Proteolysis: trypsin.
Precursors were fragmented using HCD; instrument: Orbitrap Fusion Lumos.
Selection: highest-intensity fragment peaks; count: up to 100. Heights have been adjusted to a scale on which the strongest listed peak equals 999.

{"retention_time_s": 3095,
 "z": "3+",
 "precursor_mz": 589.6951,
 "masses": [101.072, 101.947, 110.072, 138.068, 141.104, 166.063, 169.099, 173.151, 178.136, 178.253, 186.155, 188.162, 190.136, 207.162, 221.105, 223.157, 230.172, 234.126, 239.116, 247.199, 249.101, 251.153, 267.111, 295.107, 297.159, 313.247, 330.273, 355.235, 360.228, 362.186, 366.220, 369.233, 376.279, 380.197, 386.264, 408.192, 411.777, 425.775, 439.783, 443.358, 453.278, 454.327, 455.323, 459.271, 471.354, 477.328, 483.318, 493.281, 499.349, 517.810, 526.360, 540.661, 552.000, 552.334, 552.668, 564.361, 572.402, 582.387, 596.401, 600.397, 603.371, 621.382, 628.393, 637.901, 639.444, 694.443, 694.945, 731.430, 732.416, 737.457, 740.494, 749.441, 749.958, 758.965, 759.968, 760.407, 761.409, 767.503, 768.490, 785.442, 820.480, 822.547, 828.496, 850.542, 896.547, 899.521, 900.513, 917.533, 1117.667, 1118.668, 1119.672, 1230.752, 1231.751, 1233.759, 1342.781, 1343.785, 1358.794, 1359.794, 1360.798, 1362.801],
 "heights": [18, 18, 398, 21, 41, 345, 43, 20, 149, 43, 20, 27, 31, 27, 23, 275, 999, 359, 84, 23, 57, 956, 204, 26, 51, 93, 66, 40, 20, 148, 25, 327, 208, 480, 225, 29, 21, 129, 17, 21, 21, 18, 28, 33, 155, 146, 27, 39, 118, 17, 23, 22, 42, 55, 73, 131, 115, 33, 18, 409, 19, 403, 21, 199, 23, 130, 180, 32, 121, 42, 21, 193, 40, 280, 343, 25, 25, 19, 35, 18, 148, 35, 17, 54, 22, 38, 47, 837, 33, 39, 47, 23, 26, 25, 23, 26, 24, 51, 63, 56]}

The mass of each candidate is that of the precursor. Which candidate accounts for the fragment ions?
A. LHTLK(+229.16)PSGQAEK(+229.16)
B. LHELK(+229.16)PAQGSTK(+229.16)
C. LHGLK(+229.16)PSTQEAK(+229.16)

LHELK(+229.16)PAQGSTK(+229.16), labeled B. b and y ion matches: 5 for A, 16 for B and 3 for C.

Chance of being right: 99%
Explained peaks:
230.17  intact tag
251.15  b2
917.53  y7
380.20  b3
600.40  internal-ELK(+229.16)
621.38  y4
110.07  Imm-H
758.97  y10++
223.16  a2
376.28  y1
267.11  internal-HE
637.90  y8++
749.44  y5
694.95  y9++ M+1
471.35  internal-LK(+229.16)
362.19  b3-H2O
820.48  y6
477.33  y2
564.36  y3
694.44  y9++
425.78  b5++
732.42  y5-NH3
239.12  internal-HE-CO
552.67  y11+++ M+2
249.10  internal-HE-H2O
552.33  y11+++ M+1
850.54  b5
297.16  internal-PAQ
900.51  y7-NH3
169.10  internal-PA
552.00  y11+++
737.46  internal-HELK(+229.16)
141.10  internal-PA-CO
749.96  y10-H2O++
493.28  b4
899.52  y7-H2O
822.55  a5
459.27  y7++
582.39  internal-ELK(+229.16)-H2O
731.43  y5-H2O
455.32  internal-K(+229.16)P
366.22  y5-H2O++
639.44  internal-LK(+229.16)PA
526.36  internal-K(+229.16)PA
443.36  internal-LK(+229.16)-CO
603.37  y4-H2O
101.07  Imm-Q